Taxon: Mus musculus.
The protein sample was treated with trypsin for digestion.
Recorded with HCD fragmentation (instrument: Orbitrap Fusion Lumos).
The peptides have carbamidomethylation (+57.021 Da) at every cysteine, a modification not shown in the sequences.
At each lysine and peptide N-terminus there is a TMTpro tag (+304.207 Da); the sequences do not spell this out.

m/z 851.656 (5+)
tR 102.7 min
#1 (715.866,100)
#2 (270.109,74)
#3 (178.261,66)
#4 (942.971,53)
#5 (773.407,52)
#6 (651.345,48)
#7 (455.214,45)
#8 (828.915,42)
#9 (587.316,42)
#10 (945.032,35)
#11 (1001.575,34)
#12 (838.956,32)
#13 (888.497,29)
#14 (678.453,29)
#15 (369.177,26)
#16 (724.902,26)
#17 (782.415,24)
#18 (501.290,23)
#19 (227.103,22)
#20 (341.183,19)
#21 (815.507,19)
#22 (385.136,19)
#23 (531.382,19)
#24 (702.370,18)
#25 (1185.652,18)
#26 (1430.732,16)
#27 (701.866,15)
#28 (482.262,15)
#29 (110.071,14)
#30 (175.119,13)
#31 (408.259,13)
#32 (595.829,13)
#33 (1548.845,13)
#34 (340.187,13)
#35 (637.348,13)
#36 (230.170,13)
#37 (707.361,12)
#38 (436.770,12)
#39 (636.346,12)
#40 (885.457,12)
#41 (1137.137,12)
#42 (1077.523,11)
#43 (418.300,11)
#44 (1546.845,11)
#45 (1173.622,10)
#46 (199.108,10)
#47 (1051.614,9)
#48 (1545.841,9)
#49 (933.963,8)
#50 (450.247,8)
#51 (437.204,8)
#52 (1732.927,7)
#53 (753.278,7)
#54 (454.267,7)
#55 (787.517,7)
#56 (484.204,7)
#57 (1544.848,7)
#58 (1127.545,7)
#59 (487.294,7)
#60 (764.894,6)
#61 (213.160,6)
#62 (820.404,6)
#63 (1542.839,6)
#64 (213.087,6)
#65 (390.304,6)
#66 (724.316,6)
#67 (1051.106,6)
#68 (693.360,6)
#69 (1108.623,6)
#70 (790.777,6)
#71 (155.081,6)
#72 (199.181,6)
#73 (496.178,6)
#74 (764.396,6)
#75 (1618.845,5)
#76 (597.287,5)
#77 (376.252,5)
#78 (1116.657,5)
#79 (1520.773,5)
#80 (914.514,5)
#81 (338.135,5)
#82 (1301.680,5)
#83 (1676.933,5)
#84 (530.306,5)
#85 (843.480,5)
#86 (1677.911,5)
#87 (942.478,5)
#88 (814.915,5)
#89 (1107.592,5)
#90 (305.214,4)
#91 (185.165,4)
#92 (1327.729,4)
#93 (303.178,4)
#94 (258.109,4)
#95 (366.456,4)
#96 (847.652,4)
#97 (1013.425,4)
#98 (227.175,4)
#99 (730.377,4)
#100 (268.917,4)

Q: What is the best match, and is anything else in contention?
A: ILFHGEGDQEPELDPGDVIIVLDQKDHSVFQR
Posterior probability: 0.99

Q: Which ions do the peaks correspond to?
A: immonium H 110.07; internal PG 155.08; y1 175.12; internal VI-CO 185.17; internal EP-CO 199.11; internal II-CO 199.18; internal DP 213.09; internal VI 213.16; internal EP 227.10; internal II 227.18; internal QE 258.11; internal DPG 270.11; y2 303.18; tag ion 305.21; internal PEL 340.19; internal PGDV 369.18; internal DPGD 385.14; a1 390.30; b4(2+) 408.26; b1 418.30; b5(2+) 436.77; y3 450.25; internal PELD 455.21; internal PGDVI 482.26; internal QEPE 484.20; b6(2+) 501.29; b2 531.38; b8(2+) 587.32; y5 636.35; b9(2+) 651.35; b3 678.45; b10(2+) 715.87; y9(2+) 724.90; b11(2+) 764.40; b11(2+) 13C 764.89; y6 773.41; y10(2+) 782.42; a4 787.52; y18(3+) 790.78; b4 815.51; b12-NH3(2+) 820.40; b12(2+) 828.92; y11(2+) 838.96; b13(2+) 885.46; y12(2+) 888.50; b14-H2O(2+) 933.96; b14(2+) 942.97; y13(2+) 945.03; b6 1001.58; y15(2+) 1051.11; y15(2+) 13C 1051.61; b17(2+) 1077.52; y16(2+) 1108.62; y17(2+) 1137.14; b8 1173.62; y18(2+) 1185.65; b9 1301.68; b10 1430.73

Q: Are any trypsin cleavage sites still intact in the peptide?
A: The count is 1, after K25.

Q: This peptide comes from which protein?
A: DnaJ homolog subfamily A member 4 (Dnaja4, Q9JMC3), residues 223 to 254.

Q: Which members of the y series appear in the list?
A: y1, y2, y3, y5, y6, y9, y10, y11, y12, y13, y15, y16, y17 and y18.